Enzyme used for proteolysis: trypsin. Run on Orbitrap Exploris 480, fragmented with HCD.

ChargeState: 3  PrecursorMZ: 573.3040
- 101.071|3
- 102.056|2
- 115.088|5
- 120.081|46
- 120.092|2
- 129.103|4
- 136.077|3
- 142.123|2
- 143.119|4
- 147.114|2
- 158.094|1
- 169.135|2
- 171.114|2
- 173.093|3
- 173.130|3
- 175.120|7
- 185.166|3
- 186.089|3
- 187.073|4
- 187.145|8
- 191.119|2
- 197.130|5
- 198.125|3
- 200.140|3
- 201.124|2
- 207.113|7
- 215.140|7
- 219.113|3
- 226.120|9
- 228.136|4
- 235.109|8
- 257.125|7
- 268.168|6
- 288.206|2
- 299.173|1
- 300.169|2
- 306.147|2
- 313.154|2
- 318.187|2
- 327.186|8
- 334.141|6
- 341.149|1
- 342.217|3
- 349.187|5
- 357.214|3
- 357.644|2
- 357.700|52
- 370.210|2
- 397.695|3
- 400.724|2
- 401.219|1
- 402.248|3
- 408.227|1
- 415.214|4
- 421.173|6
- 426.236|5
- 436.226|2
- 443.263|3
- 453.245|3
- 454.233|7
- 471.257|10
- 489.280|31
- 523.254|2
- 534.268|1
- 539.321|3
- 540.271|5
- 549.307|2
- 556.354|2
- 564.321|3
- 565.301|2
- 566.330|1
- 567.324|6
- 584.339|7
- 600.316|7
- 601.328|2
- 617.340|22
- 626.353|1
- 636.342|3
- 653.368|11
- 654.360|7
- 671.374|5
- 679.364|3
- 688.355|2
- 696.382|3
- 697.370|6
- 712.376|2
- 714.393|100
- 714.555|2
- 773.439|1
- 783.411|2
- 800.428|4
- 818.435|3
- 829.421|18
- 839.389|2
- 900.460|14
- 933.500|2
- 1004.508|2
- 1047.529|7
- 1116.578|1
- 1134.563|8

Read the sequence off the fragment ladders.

The 3+ precursor at m/z 573.3040 corresponds to a neutral mass of 1716.890 Da.

Here is the y series, read from the C-terminus and starting from water plus a proton (19.018):
y1 175.120: +156.102 = R
y2 288.206: +113.086 = L/I
y3 402.248: +114.042 = N
y4 489.280: +87.032 = S
y5 617.340: +128.060 = Q
y6 714.393: +97.053 = P
y7 829.421: +115.028 = D
y8 900.460: +71.039 = A
y9 1047.529: +147.069 = F
y10 1134.563: +87.034 = S
From the end of the y ladder to the whole peptide (MH+): 583.33 = a gap (residues unknown)

b ions, from the N-terminus, starting at a proton (1.007):
b2 215.140: +214.133 = a gap, perhaps L/I + T
b4 357.214: +142.074 = perhaps A + A
b5 471.257: +114.043 = N
b6 584.339: +113.082 = L/I
b7 671.374: +87.035 = S
b8 818.435: +147.061 = F
b? 1004.508: +186.073 = a gap, perhaps W, or A + D, or E + G

Sequence with mass gaps: [214.133][142.074]NLSFADPQSNLR. L = Leu or Ile.

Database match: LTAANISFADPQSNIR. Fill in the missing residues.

214.133: LT, 214.132 by calculation
142.074: AA, 142.074 by calculation
The peptide's calculated mass is 1716.879 Da.

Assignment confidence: 99%
Assignments: y(6) = 714.393, y(6)^2 = 357.700, imm(F) = 120.081, y(4) = 489.280, y(5) = 617.340, y(7) = 829.421, y(8) = 900.460, b(7)-H2O = 653.368, b(5) = 471.257, int(PQ) = 226.120, a(2) = 187.145, y(10) = 1134.563, int(SF) = 235.109, b(2) = 215.140, int(SF-CO) = 207.113, y(1) = 175.120, b(5)-NH3 = 454.233, y(5)-NH3 = 600.316, b(6) = 584.339, int(AAN) = 257.125, y(9) = 1047.529, y(6)-NH3 = 697.370, int(FAD) = 334.141, b(3)-H2O = 268.168, int(SFAD) = 421.173, y(6)-NH3^2 = 349.187, b(7) = 671.374, b(2)-H2O = 197.130, int(AD) = 187.073, b(8)-H2O = 800.428, int(NI) = 228.136, y(7)^2 = 415.214, y(3) = 402.248, a(5) = 443.263, int(NI-CO) = 200.140, y(6)-H2O = 696.382, int(AN) = 186.089, int(IS-CO) = 173.130, int(TA) = 173.093, imm(Q) = 101.071, b(5)-H2O = 453.245, int(FA) = 219.113, b(8) = 818.435, b(4) = 357.214, int(PQ-CO) = 198.125, int(IS) = 201.124, b(10) = 1004.508, int(FA-CO) = 191.119, int(AANI) = 370.210, int(SFA) = 306.147, y(5)-H2O^2 = 300.169, int(PQS) = 313.154, y(2) = 288.206, int(DPQ) = 341.149, int(ANI) = 299.173, b(6)-H2O = 566.330, y(1)-NH3 = 158.094